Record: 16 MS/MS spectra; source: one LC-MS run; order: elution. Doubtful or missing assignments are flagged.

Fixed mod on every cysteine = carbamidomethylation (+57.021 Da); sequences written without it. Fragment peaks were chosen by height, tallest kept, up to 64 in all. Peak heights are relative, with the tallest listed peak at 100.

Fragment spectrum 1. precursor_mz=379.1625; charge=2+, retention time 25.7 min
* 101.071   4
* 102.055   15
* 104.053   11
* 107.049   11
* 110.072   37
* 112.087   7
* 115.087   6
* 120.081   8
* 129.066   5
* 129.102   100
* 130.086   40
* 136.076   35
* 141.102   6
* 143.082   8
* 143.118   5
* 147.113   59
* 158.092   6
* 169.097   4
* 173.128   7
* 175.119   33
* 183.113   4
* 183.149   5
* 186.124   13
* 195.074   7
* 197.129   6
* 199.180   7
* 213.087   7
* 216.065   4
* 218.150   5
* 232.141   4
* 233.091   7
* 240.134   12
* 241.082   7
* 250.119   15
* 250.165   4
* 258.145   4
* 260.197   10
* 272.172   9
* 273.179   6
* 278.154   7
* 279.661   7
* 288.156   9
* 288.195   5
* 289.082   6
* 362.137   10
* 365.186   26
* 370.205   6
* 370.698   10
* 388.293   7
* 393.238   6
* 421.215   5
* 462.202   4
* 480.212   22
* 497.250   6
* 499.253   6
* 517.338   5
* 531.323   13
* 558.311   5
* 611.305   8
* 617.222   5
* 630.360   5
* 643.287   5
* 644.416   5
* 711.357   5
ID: not identified

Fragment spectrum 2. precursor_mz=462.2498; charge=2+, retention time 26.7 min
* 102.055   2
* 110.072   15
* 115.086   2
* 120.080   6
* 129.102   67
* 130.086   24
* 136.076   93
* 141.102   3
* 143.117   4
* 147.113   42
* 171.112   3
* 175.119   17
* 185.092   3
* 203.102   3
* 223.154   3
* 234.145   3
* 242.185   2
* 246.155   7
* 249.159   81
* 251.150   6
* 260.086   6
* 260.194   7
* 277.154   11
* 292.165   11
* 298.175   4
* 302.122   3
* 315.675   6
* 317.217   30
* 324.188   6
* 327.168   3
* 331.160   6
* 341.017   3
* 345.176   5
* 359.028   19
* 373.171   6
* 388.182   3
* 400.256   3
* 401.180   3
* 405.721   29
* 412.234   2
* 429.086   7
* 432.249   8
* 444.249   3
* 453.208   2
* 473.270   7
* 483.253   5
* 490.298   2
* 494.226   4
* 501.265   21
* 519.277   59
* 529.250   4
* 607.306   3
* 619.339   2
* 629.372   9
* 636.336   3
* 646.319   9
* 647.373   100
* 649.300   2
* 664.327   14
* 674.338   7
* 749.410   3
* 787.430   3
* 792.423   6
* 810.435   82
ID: unidentified

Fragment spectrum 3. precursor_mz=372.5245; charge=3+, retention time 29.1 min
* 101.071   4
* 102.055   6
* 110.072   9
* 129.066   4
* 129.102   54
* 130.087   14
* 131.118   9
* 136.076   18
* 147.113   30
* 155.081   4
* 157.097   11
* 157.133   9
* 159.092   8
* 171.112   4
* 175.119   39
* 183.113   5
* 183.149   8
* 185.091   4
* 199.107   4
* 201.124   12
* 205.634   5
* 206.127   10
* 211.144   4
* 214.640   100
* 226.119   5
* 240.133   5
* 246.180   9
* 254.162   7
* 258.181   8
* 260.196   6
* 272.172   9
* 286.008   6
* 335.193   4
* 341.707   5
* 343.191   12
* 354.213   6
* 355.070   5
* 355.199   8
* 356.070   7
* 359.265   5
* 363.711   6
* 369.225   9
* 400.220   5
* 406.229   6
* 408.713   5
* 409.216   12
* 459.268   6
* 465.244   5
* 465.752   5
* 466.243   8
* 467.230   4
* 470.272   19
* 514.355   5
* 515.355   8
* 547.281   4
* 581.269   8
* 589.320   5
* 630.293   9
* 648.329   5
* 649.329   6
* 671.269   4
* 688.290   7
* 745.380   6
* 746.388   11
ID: unidentified

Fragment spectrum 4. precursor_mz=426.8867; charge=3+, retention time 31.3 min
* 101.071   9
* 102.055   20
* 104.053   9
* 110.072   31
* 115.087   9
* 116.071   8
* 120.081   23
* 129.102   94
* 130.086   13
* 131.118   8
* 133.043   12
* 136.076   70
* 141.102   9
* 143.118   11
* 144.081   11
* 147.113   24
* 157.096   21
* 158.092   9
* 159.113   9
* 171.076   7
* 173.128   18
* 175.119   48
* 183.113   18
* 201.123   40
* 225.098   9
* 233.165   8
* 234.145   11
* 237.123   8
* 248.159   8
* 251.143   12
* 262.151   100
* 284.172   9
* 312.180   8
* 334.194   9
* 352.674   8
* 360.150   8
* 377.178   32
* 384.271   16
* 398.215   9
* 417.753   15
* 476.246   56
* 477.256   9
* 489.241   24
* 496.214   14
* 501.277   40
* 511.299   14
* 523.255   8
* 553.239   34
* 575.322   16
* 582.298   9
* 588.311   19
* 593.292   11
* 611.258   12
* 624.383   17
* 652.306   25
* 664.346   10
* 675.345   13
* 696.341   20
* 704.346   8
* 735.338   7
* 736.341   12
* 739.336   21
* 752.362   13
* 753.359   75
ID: LKSTNCVVDSR
Probability: 95%
Intensity explained: 22% | Cleavages seen: 6 of 10 | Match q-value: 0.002
What each peak is:
- 262.151: y(2)+
- 476.246: y(4)+
- 175.119: y(1)+
- 377.178: y(3)+
- 133.043: Imm-C(cam)
- 158.092: y(1)-NH3+
- 704.346: b(6)+
- 360.150: y(3)-NH3+
- 352.674: b(6)++
- 735.338: y(6)+

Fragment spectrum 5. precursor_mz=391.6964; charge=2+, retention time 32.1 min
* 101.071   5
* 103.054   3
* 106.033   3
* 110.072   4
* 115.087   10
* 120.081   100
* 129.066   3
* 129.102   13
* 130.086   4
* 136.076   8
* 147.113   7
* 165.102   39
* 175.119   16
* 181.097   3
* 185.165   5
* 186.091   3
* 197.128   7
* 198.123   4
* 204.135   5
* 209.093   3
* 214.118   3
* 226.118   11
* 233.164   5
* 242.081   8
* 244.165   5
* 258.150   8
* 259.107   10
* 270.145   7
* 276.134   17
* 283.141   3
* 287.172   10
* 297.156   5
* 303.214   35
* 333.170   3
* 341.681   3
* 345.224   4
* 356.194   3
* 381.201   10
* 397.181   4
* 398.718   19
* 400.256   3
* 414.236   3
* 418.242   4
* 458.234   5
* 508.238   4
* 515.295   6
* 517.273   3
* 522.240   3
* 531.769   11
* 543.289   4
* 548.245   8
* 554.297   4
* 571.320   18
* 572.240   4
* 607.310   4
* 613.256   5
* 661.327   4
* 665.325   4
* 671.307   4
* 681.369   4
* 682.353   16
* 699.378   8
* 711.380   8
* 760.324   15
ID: no peptide assigned

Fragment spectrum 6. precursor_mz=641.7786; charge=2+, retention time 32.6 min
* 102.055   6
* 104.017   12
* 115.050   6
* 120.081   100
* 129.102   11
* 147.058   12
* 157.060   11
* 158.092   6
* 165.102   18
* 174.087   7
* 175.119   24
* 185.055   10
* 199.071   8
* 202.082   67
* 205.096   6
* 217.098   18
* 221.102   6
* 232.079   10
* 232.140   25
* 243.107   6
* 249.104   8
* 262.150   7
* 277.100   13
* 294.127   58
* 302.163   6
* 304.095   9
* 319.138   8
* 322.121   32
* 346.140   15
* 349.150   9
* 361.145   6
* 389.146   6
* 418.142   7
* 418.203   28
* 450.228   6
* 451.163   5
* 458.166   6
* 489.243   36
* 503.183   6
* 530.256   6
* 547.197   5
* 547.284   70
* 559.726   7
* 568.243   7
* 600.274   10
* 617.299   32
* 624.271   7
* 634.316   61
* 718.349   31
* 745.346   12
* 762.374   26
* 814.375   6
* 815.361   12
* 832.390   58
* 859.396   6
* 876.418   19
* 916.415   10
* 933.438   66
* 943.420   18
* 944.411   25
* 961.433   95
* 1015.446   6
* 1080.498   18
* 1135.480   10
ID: not identified

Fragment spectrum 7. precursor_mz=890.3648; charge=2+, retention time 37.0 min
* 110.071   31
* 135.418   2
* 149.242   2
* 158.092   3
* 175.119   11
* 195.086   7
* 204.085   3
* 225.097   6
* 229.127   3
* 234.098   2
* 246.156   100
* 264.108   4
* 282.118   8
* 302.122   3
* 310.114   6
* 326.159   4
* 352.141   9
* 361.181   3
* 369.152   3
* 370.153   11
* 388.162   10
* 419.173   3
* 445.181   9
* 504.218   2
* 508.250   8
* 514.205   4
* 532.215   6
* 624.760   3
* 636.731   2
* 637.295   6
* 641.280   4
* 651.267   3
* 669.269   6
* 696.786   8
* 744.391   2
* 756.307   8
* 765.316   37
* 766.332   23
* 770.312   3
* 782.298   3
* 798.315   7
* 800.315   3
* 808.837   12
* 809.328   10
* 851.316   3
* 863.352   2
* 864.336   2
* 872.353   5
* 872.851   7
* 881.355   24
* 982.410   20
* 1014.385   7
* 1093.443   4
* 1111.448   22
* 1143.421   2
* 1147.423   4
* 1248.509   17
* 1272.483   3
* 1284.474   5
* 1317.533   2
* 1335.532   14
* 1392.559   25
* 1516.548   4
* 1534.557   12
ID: unknown

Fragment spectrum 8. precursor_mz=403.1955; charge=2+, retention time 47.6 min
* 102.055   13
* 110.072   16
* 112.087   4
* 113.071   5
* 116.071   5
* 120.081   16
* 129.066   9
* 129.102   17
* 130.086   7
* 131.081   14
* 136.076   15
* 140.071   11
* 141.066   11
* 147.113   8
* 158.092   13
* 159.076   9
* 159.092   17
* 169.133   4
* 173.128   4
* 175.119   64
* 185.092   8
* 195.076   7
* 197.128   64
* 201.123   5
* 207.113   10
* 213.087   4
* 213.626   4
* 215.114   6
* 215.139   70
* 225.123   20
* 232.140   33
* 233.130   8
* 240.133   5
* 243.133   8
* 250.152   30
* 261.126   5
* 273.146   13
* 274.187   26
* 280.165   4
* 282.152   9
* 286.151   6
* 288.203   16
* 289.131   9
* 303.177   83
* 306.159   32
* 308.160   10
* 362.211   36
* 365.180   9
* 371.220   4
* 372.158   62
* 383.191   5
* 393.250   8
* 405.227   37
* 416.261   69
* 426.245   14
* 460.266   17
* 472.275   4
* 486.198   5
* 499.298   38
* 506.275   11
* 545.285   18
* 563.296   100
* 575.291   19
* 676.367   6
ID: unidentified

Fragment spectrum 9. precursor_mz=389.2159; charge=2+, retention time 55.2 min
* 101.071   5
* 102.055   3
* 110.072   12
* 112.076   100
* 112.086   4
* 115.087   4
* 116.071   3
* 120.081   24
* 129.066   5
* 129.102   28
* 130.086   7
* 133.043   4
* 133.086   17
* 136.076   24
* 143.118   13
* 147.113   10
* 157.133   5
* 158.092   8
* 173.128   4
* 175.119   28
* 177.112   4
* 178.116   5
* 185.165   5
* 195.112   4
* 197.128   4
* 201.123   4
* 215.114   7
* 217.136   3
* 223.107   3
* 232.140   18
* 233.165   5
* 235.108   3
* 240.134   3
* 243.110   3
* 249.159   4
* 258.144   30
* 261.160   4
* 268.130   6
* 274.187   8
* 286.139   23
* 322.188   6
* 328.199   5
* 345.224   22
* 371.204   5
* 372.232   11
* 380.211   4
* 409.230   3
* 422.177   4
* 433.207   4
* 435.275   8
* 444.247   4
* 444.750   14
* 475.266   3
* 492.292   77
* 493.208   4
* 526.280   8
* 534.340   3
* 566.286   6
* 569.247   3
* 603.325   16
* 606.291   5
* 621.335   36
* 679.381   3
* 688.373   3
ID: GIDFIGR
Probability: 55%
Next best: other (confidence 45%)
What each peak is:
- 492.292: y(4)+
- 258.144: a(3)+
- 175.119: y(1)+
- 120.081: Imm-F
- 286.139: b(3)+
- 345.224: y(3)+
- 232.140: y(2)+
- 143.118: a(2)+
- 158.092: y(1)-NH3+
- 215.114: y(2)-NH3+
- 268.130: b(3)-H2O+
- 233.165: int FI-CO
- 328.199: y(3)-NH3+
- 433.207: b(4)+
- 112.086: Imm-R-NH3
- 380.211: prec-H2O++
- 261.160: int FI
- 475.266: y(4)-NH3+

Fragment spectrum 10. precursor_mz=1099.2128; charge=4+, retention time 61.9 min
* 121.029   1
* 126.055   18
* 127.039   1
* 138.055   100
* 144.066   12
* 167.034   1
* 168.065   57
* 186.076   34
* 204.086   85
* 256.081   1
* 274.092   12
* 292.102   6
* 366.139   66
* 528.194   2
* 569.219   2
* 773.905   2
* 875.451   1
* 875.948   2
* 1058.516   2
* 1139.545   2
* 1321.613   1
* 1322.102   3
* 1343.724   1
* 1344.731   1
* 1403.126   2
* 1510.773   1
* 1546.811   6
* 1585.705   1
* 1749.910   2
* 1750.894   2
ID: no peptide assigned

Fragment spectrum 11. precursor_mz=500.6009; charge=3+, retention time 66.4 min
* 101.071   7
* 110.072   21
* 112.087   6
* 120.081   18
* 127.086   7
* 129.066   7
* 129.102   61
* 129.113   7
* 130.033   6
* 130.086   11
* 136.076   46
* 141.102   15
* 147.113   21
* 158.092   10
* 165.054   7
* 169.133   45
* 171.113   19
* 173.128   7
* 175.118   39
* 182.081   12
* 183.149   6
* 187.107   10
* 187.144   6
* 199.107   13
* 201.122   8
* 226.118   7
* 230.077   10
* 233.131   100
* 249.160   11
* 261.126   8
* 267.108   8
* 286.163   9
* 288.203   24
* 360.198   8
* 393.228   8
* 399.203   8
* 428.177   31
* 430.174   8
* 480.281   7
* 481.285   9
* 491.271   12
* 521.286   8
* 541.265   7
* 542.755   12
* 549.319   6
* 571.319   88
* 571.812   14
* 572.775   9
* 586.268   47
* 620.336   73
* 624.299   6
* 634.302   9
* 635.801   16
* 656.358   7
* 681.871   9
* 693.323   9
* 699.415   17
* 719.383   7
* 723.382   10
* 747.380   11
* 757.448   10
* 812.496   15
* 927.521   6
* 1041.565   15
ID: none found

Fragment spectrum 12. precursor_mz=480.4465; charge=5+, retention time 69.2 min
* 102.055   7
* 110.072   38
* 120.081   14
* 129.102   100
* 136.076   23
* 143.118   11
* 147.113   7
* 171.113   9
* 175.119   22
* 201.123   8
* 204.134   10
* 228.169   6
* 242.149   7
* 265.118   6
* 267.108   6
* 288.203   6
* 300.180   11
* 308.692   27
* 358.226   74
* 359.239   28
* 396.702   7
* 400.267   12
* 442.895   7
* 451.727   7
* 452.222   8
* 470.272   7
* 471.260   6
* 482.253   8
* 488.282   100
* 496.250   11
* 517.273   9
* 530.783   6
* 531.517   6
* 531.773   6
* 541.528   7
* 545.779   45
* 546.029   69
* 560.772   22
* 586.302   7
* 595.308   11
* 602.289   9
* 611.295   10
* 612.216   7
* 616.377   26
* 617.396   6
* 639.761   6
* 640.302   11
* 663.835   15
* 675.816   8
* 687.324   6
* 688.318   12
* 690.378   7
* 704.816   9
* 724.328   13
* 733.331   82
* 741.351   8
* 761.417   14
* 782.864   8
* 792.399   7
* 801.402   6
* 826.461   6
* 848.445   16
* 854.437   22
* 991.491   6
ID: unassigned

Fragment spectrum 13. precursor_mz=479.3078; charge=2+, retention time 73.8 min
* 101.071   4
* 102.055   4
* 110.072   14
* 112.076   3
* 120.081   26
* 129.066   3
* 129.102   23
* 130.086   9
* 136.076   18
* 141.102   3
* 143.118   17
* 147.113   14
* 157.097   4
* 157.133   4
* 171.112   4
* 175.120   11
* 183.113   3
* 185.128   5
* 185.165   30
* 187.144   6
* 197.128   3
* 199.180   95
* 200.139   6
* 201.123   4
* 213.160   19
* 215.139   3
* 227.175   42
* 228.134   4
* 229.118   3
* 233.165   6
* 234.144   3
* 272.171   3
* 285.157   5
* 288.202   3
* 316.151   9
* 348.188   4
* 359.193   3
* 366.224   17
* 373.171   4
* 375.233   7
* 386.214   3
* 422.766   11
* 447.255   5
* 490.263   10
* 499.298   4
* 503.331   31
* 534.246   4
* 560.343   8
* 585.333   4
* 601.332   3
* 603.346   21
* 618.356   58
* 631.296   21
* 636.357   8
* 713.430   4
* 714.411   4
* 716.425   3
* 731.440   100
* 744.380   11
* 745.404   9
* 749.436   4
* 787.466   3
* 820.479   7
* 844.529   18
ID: LLIDSLRK
Probability: 90%
Intensity explained: 56% | Cleavages seen: 5 of 7 | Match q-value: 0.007
What each peak is:
- 731.440: y(6)+
- 199.180: a(2)+
- 618.356: y(5)+
- 227.175: b(2)+
- 503.331: y(4)+
- 129.102: y(1)-H2O+
- 844.529: y(7)+
- 366.224: y(6)++
- 147.113: y(1)+
- 422.766: y(7)++
- 130.086: y(1)-NH3+
- 316.151: int IDS
- 713.430: y(6)-H2O+
- 201.123: int SL
- 714.411: y(6)-NH3+
- 229.118: int ID
- 183.113: int SL-H2O
- 601.332: y(5)-NH3+

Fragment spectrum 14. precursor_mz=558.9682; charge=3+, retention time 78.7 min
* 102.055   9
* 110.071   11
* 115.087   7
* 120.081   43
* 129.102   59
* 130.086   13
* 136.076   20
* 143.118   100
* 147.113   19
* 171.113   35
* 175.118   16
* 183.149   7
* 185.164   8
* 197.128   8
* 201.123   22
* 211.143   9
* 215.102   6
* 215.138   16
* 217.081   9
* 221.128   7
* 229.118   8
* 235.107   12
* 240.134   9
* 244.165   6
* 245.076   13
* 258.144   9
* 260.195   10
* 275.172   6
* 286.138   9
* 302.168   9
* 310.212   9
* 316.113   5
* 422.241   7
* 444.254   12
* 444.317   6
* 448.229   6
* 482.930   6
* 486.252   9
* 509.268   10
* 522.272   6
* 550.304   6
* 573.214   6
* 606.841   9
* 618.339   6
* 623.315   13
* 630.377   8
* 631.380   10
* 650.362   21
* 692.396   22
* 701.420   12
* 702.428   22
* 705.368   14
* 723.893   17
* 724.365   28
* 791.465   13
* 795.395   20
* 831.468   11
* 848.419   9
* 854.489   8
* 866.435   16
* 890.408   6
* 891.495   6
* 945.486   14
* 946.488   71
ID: DLFSLKPDQSNVRR
Probability: 95%
Intensity explained: 18% | Cleavages seen: 7 of 13 | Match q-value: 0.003
What each peak is:
- 120.081: Imm-F
- 201.123: a(2)+
- 650.362: y(11)++
- 723.893: y(12)++
- 175.118: y(1)+
- 623.315: b(11)++
- 606.841: y(10)++
- 486.252: y(8)++
- 229.118: b(2)+
- 482.930: y(12)+++
- 550.304: y(9)++
Another precursor seems to contribute: AVDEAADALLK (2+), giving y(1)+ 147.113, b(2)+ 171.113, y(2)+ 260.195, b(3)+ 286.138, y(4)+ 444.317, y(6)+ 630.377, y(7)+ 701.420, y(9)+ 945.486

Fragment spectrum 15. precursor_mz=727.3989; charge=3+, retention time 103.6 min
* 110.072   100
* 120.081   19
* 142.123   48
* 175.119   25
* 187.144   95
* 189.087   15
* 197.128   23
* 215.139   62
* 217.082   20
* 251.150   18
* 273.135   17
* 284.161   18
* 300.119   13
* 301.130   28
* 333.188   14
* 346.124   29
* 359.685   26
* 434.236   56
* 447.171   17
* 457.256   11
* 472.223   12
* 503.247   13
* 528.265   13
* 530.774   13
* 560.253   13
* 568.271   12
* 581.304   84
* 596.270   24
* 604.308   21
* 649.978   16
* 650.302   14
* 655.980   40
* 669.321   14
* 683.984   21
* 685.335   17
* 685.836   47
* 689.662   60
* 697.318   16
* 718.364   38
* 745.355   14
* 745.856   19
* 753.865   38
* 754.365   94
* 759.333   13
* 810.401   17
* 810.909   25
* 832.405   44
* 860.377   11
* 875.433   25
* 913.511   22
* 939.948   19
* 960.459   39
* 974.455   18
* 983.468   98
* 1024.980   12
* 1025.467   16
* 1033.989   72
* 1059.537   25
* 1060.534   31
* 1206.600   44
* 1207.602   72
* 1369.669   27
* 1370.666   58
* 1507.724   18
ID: unknown
A peptide near this m/z would explain some peaks: ITSEELHYFVQNHFTSAR (3+), giving y(1)+ 175.119, b(2)+ 215.139, y(3)+ 333.188, y(4)+ 434.236, b(5)+ 560.253, y(5)+ 581.304, y(6)+ 718.364, b(7)+ 810.401, y(7)+ 832.405, y(8)+ 960.459, y(9)+ 1059.537, y(10)+ 1206.600, y(11)+ 1369.669

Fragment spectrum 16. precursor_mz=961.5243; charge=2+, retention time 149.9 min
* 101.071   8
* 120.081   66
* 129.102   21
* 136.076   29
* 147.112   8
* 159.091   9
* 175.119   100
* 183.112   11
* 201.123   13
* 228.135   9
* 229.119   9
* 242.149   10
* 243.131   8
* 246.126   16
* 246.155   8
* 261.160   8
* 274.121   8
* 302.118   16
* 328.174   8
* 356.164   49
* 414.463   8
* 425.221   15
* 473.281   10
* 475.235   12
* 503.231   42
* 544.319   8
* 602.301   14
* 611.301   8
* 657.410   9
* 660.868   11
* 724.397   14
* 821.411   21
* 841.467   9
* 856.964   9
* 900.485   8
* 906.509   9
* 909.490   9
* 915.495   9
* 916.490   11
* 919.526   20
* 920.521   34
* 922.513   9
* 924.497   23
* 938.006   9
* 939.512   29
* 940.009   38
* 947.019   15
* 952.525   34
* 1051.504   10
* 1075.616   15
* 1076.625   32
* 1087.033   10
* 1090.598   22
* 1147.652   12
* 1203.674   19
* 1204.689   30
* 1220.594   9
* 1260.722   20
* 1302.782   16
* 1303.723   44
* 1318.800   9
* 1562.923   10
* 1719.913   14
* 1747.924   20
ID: no reliable match

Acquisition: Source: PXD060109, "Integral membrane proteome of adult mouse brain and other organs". Origin (species): Mus musculus. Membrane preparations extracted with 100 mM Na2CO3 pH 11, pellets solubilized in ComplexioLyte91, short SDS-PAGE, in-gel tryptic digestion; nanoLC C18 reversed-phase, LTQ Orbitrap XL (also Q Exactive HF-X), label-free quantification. Conditions of this sample: genotype: wild type; material: intestine; extract: integral membrane fraction (carbonate-extracted); time: adult. Digestion: trypsin.